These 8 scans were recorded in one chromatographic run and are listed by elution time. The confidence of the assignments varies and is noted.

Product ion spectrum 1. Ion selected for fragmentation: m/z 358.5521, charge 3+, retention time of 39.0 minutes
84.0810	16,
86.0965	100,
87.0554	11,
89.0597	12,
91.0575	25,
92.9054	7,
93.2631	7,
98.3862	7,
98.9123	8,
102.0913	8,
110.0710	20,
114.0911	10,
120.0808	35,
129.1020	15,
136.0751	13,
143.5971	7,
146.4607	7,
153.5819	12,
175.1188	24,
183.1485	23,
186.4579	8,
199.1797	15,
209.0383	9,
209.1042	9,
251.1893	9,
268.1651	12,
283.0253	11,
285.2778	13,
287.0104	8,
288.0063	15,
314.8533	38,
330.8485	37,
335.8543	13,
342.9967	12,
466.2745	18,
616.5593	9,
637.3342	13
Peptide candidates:
  ILPLGNPPPR | highly likely
Modifications: none; Elemental formula: C50H84N14O12; Precursor error: -4.5 ppm; Explained intensity: 31%; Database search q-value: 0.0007; Species: Nitrospira moscoviensis; Observed mass: 1072.634 Da
Peak labels:
| m/z | ion |
|---|---|
| 86.0965 | imm(L/I) |
| 87.0554 | imm(N) |
| 175.1188 | y1 |
| 199.1797 | a2 |
| 268.1651 | internal PLG |
| 466.2745 | y4 |
| 637.3342 | y6 |

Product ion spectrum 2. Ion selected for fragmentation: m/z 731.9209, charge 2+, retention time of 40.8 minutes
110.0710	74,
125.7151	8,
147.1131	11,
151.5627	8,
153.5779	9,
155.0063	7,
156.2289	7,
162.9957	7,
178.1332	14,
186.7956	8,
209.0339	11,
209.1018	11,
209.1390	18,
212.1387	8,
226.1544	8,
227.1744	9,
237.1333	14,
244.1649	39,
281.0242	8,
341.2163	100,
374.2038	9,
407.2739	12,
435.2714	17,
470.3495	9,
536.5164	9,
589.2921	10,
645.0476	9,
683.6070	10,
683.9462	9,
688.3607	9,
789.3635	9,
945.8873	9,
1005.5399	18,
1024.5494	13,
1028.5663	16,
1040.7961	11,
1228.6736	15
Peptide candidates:
  LLAHPYLSQVPPK | highly likely
Modifications: none; Elemental formula: C70H111N17O17; Precursor error: -4.9 ppm; Explained intensity: 60%; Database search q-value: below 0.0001; Species: Nitrospira moscoviensis; Observed mass: 1461.827 Da
Peak labels:
| m/z | ion |
|---|---|
| 110.0710 | imm(H) |
| 147.1131 | y1 |
| 209.1018 | internal AH |
| 226.1544 | y2-H2O |
| 227.1744 | b2 |
| 244.1649 | y2 |
| 341.2163 | y3 |
| 374.2038 | internal PYL |
| 407.2739 | a4 |
| 435.2714 | b4 |
| 589.2921 | internal PYLSQ |
| 688.3607 | internal PYLSQV |
| 1005.5399 | b9-H2O |
| 1028.5663 | y9 |

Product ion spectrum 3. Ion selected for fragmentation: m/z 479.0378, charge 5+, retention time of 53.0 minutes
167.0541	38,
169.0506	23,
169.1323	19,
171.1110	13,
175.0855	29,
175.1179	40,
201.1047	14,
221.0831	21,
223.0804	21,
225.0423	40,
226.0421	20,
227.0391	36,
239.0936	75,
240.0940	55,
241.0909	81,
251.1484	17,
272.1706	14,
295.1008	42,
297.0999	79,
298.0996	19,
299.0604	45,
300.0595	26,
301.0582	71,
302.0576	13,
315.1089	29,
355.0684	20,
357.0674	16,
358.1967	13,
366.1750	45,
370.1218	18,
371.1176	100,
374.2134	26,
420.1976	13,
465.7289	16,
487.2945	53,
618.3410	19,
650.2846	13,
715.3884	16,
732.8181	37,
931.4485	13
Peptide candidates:
  VMEQHHFHSTTELVPMLAQR | highly likely
Modifications: none; Elemental formula: C104H163N31O30S2; Precursor error: -4.1 ppm; Explained intensity: 16%; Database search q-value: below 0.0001; Species: Nitrospira moscoviensis; Observed mass: 2390.153 Da
Peak labels:
| m/z | ion |
|---|---|
| 175.1179 | y1 |
| 358.1967 | y6^2 |
| 374.2134 | y3 |
| 487.2945 | y4 |
| 618.3410 | y5 |
| 715.3884 | y6 |
| 732.8181 | b12^2 |

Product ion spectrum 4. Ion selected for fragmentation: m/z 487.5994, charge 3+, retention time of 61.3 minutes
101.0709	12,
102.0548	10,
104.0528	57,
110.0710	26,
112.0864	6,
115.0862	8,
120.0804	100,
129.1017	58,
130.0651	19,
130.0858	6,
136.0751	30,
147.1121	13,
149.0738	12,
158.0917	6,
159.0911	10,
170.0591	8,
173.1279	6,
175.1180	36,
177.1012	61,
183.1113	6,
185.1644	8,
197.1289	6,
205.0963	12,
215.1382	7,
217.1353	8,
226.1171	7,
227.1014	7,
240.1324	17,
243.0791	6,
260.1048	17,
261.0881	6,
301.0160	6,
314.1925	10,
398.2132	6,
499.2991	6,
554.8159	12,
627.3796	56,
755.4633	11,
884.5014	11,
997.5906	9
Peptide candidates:
  GFMQLEKPELIR | highly likely
Modifications: none; Elemental formula: C66H109N17O18S; Precursor error: -6.4 ppm; Explained intensity: 61%; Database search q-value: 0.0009; Species: Nitrospira moscoviensis; Observed mass: 1459.776 Da
Peak labels:
| m/z | ion |
|---|---|
| 101.0709 | imm(Q) |
| 102.0548 | imm(E) |
| 104.0528 | imm(M) |
| 112.0864 | imm(R-NH3) |
| 120.0804 | imm(F) |
| 158.0917 | y1-NH3 |
| 175.1180 | y1 |
| 177.1012 | a2 |
| 205.0963 | b2 |
| 227.1014 | internal PE |
| 260.1048 | internal MQ |
| 314.1925 | y5^2 |
| 499.2991 | y8^2 |
| 554.8159 | y9-NH3^2 |
| 627.3796 | y5 |
| 755.4633 | y6 |
| 884.5014 | y7 |
| 997.5906 | y8 |

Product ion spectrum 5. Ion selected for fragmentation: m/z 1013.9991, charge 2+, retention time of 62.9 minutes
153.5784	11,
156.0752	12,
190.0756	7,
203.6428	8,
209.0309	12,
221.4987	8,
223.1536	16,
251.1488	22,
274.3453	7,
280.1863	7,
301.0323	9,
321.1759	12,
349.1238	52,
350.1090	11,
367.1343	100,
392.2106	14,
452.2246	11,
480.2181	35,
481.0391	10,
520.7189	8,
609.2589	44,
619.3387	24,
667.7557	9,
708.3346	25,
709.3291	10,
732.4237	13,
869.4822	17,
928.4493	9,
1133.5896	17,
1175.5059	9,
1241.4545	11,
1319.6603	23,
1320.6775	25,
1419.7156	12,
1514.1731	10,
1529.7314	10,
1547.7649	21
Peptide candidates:
  NDHIEVWYTHLNLASSK | almost certain
Modifications: none; Elemental formula: C91H135N25O28; Precursor error: -3.5 ppm; Explained intensity: 71%; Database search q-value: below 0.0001; Species: Nitrospira moscoviensis; Observed mass: 2025.984 Da
Peak labels:
| m/z | ion |
|---|---|
| 223.1536 | internal HI-CO |
| 251.1488 | internal HI |
| 321.1759 | y3 |
| 349.1238 | b3-H2O |
| 350.1090 | b3-NH3 |
| 367.1343 | b3 |
| 392.2106 | y4 |
| 452.2246 | a4 |
| 480.2181 | b4 |
| 520.7189 | b8-NH3^2 |
| 609.2589 | b5 |
| 619.3387 | y6 |
| 708.3346 | b6 |
| 732.4237 | y7 |
| 869.4822 | y8 |
| 1133.5896 | y10 |
| 1319.6603 | y11 |
| 1547.7649 | y13 |

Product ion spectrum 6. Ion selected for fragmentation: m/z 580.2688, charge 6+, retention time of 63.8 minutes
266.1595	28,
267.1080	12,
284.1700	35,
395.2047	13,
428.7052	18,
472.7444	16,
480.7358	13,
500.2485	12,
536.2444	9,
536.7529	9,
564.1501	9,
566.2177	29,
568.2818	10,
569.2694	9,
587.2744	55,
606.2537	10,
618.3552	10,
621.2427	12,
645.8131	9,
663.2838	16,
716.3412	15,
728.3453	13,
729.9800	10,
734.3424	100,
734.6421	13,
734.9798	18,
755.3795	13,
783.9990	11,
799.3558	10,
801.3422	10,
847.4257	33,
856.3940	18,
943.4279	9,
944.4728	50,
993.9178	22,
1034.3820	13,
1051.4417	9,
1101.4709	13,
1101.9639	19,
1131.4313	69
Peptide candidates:
  AFTNPLHENHQPGIYHC(+57.02)AGC(+57.02)DLPLFSSEHK | about even
Observed mass: 3475.569 Da
Peak labels:
| m/z | ion |
|---|---|
| 266.1595 | y2-H2O |
| 267.1080 | internal HE |
| 284.1700 | y2 |
| 395.2047 | y3-H2O |
| 472.7444 | y8^2 |
| 500.2485 | y4 |
| 568.2818 | internal PGIYH |
| 569.2694 | y5-H2O |
| 587.2744 | y5 |
| 716.3412 | y6-H2O |
| 728.3453 | internal PLHENH |
| 734.3424 | y6 |
| 847.4257 | y7 |
| 856.3940 | y22^3 |
| 944.4728 | y8 |

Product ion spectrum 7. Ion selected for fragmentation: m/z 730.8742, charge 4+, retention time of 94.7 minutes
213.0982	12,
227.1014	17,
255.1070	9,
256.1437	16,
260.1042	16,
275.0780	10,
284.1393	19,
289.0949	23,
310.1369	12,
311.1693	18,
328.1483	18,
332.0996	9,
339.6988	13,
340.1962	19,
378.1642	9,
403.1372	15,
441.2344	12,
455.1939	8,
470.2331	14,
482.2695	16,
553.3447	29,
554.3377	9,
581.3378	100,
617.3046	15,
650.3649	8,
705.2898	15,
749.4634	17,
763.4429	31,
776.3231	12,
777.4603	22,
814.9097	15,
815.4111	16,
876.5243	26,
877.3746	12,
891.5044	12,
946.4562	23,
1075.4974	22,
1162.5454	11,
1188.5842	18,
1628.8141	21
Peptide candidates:
  DRPLVPVNC(+57.02)GAIPETLLESELFGHEK | highly likely
Modifications: carbamidomethylation on C9; Elemental formula: C129H206N34O41S; Precursor error: -4.2 ppm; Explained intensity: 69%; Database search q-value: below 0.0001; Species: Nitrospira moscoviensis; Observed mass: 2919.468 Da
Peak labels:
| m/z | ion |
|---|---|
| 227.1014 | internal PE |
| 255.1070 | b2-NH3 |
| 275.0780 | internal NC(+57.02) |
| 289.0949 | internal C(+57.02)GA |
| 310.1369 | internal PET-H2O |
| 311.1693 | internal PVN |
| 328.1483 | internal PET |
| 332.0996 | internal NC(+57.02)G |
| 339.6988 | b6^2 |
| 403.1372 | internal NC(+57.02)GA |
| 441.2344 | internal IPET |
| 470.2331 | y4 |
| 482.2695 | b4 |
| 553.3447 | a5 |
| 581.3378 | b5 |
| 617.3046 | y5 |
| 749.4634 | a7 |
| 777.4603 | b7 |
| 814.9097 | y14^2 |
| 815.4111 | y14^2 iso1 |
| 891.5044 | b8 |
| 946.4562 | y8 |
| 1075.4974 | y9 |
| 1188.5842 | y10 |
| 1628.8141 | y14 |

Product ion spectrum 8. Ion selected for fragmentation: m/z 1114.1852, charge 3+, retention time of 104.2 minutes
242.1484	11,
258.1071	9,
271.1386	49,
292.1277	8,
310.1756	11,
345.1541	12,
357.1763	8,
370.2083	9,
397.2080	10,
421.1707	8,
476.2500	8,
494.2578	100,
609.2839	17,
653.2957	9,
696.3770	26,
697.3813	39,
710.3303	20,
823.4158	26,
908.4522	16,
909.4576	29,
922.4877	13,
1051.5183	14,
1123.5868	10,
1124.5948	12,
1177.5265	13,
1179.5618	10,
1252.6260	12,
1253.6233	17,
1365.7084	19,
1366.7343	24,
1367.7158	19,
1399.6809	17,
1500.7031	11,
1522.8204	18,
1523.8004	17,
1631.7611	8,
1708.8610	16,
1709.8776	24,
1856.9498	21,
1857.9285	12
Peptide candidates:
  ALGYEGETAGEVVFNTAMTGYQEVLTDPSYK | highly likely
Modifications: none; Elemental formula: C148H222N34O52S; Precursor error: -4.6 ppm; Explained intensity: 43%; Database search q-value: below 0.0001; Species: Nitrospira moscoviensis; Observed mass: 3339.534 Da
Peak labels:
| m/z | ion |
|---|---|
| 242.1484 | b3 |
| 258.1071 | internal AGE |
| 310.1756 | y2 |
| 357.1763 | internal QEV |
| 397.2080 | y3 |
| 421.1707 | internal YQE |
| 476.2500 | y4-H2O |
| 494.2578 | y4 |
| 609.2839 | y5 |
| 710.3303 | y6 |
| 823.4158 | y7 |
| 922.4877 | y8 |
| 1051.5183 | y9 |
| 1177.5265 | b12 |
| 1179.5618 | y10 |
| 1399.6809 | y12 |
| 1500.7031 | y13 |
| 1631.7611 | y14 |

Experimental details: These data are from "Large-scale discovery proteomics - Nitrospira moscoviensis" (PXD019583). The material is from Nitrospira moscoviensis. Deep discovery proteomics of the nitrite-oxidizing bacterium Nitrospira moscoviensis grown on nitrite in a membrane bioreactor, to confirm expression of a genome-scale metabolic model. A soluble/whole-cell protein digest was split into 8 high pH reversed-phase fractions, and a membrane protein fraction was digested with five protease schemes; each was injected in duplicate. Sample details: run type: fraction series; strain: M-1; genome: NZ_CP011801.1; material: cells; medium: NOB mineral salts medium with nitrite; setting: membrane bioreactor, steady state; extract: soluble protein fraction, high pH reversed-phase fractionated; fraction: high pH fraction 6. Proteins were cut into peptides with trypsin. Tandem mass spectra were obtained on Q Exactive.